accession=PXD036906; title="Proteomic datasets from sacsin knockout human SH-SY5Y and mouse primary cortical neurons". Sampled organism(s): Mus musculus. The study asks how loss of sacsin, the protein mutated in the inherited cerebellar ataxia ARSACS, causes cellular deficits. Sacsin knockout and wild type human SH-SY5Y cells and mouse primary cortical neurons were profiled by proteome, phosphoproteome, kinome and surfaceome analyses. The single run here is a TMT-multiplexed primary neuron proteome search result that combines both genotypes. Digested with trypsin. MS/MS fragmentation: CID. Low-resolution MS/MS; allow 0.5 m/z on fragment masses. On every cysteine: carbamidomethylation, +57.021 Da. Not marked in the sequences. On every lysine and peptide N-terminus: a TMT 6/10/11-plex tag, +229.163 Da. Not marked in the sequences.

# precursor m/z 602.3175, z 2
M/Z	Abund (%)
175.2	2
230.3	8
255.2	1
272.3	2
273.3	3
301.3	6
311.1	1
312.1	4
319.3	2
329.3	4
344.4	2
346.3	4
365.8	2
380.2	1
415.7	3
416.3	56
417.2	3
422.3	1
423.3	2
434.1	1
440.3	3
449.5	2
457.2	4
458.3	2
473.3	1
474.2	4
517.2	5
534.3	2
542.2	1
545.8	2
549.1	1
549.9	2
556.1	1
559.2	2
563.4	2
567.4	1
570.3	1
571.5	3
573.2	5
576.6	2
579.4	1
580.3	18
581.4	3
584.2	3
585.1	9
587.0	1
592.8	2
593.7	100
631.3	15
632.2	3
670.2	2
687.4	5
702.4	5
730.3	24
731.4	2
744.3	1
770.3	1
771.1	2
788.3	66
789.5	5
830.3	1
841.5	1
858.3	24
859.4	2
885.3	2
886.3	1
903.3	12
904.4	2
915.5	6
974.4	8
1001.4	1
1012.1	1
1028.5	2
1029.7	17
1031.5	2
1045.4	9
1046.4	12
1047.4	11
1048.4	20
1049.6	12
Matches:
1) ADTNVQGNR [very strong]
Chemical formula: C45[13C]4H83N16[15N]O18
Calculated mass: 1202.6207 Da
Mass error: -0.2 ppm
Explained intensity: 68%
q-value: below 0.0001
Protein match: T-box brain protein 1 (Tbr1, Q64336)
Taxon: Mus musculus
Observed mass: 1202.620 Da
Stretches of unproven order: none
Interpreted peaks: 175.2 y1 +R; 346.3 y3 +GN; 474.2 y4 +Q; 573.2 y5 +V; 687.4 y6 +N; 344.4 y6++; 788.3 y7 +T; 903.3 y8 +D; 301.3 b1 +A; 416.3 b2 +D; 517.2 b3 +T; 631.3 b4 +N; 730.3 b5 +V; 858.3 b6 +Q; 915.5 b7 +G; 1029.7 b8 +N; 329.3 y3-NH3; 457.2 y4-NH3; 273.3 a1; 702.4 a5; 593.7 precursor-H2O++; 417.2 b2 iso1; 632.2 b4 iso1; 731.4 b5 iso1; 789.5 y7 iso1; 859.4 b6 iso1; 904.4 y8 iso1